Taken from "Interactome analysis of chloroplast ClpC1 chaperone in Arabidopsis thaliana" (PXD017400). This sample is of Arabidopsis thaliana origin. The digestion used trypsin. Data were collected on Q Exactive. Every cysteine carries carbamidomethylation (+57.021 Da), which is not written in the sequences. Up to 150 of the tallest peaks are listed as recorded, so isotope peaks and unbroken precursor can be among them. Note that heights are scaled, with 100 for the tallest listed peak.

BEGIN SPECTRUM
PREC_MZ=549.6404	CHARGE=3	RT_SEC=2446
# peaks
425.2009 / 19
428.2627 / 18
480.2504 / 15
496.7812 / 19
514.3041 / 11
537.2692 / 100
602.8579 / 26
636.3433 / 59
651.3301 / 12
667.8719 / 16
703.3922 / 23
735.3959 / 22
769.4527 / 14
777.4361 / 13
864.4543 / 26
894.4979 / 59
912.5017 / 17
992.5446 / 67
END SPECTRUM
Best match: ELAELVKEVVGFEGK (prob. 0.99)
PTMs: none; Calculated monoisotopic mass: 1645.8927 Da; Cleavages seen: 7 of 14; Stretches of unproven order: E1-E4, L5-V6, F12-K15
Fragment assignments: b4-H2O at 425.2009; y4 at 480.2504; y9 2+ at 496.7812; y5 at 537.2692; y11 2+ at 602.8579; y6 at 636.3433; y7 at 735.3959; y8 at 864.4543; b8-H2O at 894.4979; b8 at 912.5017; y9 at 992.5446